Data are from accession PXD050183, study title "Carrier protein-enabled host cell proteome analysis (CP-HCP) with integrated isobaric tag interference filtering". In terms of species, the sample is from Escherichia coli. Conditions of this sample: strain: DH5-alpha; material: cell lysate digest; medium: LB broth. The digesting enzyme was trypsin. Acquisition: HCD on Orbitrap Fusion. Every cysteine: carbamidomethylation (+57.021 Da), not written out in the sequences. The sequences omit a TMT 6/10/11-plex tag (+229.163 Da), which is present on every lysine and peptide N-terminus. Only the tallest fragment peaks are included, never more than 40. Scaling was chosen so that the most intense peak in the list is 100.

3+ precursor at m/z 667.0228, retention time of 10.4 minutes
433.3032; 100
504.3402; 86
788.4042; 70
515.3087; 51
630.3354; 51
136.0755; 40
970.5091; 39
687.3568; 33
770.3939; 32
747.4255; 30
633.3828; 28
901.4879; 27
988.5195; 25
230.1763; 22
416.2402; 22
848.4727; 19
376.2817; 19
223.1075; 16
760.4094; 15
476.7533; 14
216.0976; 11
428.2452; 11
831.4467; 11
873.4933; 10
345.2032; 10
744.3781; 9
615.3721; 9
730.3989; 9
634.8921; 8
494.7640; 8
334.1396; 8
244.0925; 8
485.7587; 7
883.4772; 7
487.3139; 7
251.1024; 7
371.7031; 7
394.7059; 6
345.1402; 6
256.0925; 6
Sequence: DAVN(deam)GTISYTNEAGK [99%]
Modifications: deamidation on N4; Elemental formula: C80[13C]8H141N19[15N]2O31; Calculated monoisotopic mass: 1998.0311 Da; Intensity explained: 84%; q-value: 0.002
Fragment annotation: {"Y immonium": 136.0755, "TN internal": 216.0976, "b_1": 345.2032, "y_1": 376.2817, "b_2": 416.2402, "y_2": 433.3032, "a_3": 487.3139, "y_3": 504.3402, "b_3": 515.3087, "y_4-H2O": 615.3721, "b_4": 630.3354, "y_4": 633.3828, "b_5": 687.3568, "y_5-NH3": 730.3989, "y_5": 747.4255, "a_6": 760.4094, "b_6-H2O": 770.3939, "b_6": 788.4042, "y_6-NH3": 831.4467, "y_6": 848.4727, "a_7": 873.4933, "b_7-H2O": 883.4772, "b_7": 901.4879, "b_8-H2O": 970.5091, "b_8": 988.5195}